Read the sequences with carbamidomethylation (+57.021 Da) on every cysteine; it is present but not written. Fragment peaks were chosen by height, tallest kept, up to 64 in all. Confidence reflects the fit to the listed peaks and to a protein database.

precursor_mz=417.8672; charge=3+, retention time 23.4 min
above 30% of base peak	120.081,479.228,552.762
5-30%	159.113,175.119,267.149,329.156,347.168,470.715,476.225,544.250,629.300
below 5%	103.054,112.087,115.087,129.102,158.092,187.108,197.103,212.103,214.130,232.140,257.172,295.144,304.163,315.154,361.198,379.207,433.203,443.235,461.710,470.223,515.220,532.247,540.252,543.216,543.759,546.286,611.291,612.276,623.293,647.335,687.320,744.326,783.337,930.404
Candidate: FFGRDPNAGDR (0.99)
PTMs: none | Formula: C54H78N18O17 | Explained intensity: 88% | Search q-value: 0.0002 | Observed mass: 1250.580 Da | Residues whose order the peaks leave open: G3-R4, N7-A8, G9-D10
Annotation: 175.119 y_1, 347.168 y_3, 532.247 y_5, 629.300 y_6, 315.154 y_6++, 744.326 y_7, 479.228 y_9++, 552.762 y_10++, 295.144 b_2, 623.293 b_5, 158.092 y_1-NH3, 329.156 y_3-H2O, 515.220 y_5-NH3, 611.291 y_6-H2O, 612.276 y_6-NH3, 470.223 y_9-H2O++, 470.715 y_9-NH3++, 543.759 y_10-H2O++, 544.250 y_10-NH3++, 267.149 a_2, 212.103 int(PN), 214.130 int(GR), 361.198 int(FGR), 476.225 int(FGRD), 112.087 imm. R-NH3, 120.081 imm. F

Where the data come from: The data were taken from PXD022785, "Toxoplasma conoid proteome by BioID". The sample was taken from Toxoplasma gondii RH. The study sought to identify conoid-associated proteins in Toxoplasma gondii tachyzoites by proximity biotinylation (BioID). Three apical bait proteins (SAS6L, RNG2, MORN3) were fused to the biotin ligase BirA*, and streptavidin-enriched proteins were compared with those from the untagged parental line by label-free spectral counting. Sample conditions: strain: RH Δku80 TATi; material: tachyzoites; treatment: biotin; dose: 150 µM; time: 24 h; medium: ED1 medium in human foreskin fibroblasts; extract: streptavidin pulldown. Cleavage enzyme: trypsin. Note that the instrument was Q Exactive.